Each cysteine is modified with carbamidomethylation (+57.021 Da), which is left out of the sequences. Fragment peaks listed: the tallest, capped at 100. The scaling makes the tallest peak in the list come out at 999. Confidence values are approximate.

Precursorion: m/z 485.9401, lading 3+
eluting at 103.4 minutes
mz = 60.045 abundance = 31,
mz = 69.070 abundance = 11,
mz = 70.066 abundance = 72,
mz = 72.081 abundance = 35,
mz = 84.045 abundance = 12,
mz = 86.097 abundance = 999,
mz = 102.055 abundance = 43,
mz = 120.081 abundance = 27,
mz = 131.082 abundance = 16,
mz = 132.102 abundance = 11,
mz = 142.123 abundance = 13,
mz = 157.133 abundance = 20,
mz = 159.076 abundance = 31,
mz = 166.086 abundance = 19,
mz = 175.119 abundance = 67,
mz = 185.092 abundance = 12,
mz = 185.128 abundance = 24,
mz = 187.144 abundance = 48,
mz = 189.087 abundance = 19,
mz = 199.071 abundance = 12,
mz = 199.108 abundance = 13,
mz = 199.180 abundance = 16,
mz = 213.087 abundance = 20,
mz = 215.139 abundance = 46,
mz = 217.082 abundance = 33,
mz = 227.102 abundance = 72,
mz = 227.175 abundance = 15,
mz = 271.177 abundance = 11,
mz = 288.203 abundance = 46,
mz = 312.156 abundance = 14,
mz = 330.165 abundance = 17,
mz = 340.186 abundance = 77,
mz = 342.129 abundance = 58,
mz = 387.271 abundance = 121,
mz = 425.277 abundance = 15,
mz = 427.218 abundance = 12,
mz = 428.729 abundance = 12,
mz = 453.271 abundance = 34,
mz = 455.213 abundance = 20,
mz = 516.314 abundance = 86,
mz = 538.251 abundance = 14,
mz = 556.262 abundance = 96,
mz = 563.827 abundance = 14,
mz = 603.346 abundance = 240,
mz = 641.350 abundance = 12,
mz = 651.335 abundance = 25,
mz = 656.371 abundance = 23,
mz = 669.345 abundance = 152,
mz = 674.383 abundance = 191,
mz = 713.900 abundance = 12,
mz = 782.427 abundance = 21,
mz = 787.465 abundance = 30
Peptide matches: {"ITDPELLASEVIR": "very high"}
Mods: none
Precursor mass error: +0.3 ppm
Intensity explained: 96%
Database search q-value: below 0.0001
Protein's organism: Cryptococcus neoformans
Measured neutral mass: 1454.798 Da
Order not shown by the fragments: I1-T2
Peak labels: y1 +R 175.119, y2 +I 288.203, y3 +V 387.271, y4 +E 516.314, y5 +S 603.346, y6 +A 674.383, y7 +L 787.465, y10^2 +PEL 563.827, b2 +IT 215.139, b3 +D 330.165, b4 +P 427.218, b5 +E 556.262, b6 +L 669.345, b7 +L 782.427, y2-NH3 271.177, y6-H2O 656.371, b3-H2O 312.156, b5-H2O 538.251, b6-H2O 651.335, a2 187.144, a6 641.350, int. AS-CO 131.082, int. LA-CO 157.133, int. AS 159.076, int. DP-CO 185.092, int. LA 185.128, int. TD-CO 189.087, int. TD-H2O 199.071, int. PE-CO 199.108, int. LL-CO 199.180, int. DP 213.087, int. TD 217.082, int. PE 227.102, int. LL 227.175, int. PEL 340.186, int. DPE 342.129, int. PELL 453.271, int. DPEL 455.213, immonium S 60.045, immonium P 70.066, immonium V 72.081, immonium E-H2O 84.045, immonium L/I 86.097, immonium E 102.055

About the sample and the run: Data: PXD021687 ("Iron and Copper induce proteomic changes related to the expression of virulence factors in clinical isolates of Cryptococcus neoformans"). Organism(s): Cryptococcus neoformans VNI. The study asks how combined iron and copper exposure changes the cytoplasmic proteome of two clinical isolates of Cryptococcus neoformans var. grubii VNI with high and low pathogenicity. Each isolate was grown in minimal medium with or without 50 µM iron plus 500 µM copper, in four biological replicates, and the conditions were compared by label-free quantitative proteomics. Cells were broken by bead beating in lysis buffer and the cytoplasmic extract was cleaned on a concentrator gel. Proteins were reduced, alkylated and digested in-gel with trypsin. Label-free nanoLC-MS/MS was run on an EASY-nLC1000 with a Q Exactive HF. Proteolysis was carried out with trypsin. Source instrument: Q Exactive HF.